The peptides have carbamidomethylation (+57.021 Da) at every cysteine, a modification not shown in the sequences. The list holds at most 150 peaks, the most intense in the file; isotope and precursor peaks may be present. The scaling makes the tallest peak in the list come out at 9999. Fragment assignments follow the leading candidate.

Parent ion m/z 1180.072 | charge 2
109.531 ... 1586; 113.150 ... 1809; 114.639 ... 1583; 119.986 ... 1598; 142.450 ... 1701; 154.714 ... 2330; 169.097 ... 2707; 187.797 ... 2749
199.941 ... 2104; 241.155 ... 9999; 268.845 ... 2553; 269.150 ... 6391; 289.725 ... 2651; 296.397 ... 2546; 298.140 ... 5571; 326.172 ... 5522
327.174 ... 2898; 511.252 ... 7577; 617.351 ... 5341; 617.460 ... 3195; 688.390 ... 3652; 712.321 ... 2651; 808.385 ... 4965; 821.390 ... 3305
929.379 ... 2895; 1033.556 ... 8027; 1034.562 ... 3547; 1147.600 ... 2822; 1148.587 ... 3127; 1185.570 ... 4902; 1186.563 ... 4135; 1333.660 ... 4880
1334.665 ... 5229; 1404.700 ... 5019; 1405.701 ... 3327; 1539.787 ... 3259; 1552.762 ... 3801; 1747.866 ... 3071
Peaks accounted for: internal-PA = 169.097 | a2 = 241.155 | b2 = 269.150 | internal-PAE = 298.140 | b3 = 326.172 | b5 = 511.252 | y5 = 617.351 | y6 = 688.390 | b8 = 808.385 | y9 = 1033.556 | y9 13C = 1034.562 | y10 = 1147.600 | y12 = 1333.660 | y12 13C = 1334.665 | y13 = 1404.700 | y13 13C = 1405.701
Top candidate: [Delta:H(2)C(2)]-ELGANPAEFAGENPFTAEIEVK (prob. 40%)
Measured neutral mass: 2358.129 Da

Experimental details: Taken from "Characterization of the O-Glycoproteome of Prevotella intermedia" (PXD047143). This sample is of Prevotella intermedia ATCC 25611 = DSM 20706 origin. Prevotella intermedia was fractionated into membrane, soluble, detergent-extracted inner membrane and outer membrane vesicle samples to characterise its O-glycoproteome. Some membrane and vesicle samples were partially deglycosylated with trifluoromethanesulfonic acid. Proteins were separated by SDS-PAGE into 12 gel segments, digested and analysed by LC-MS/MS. The sample: strain: ATCC 25611. The enzyme used for digestion was trypsin. Acquired on Orbitrap Fusion Lumos.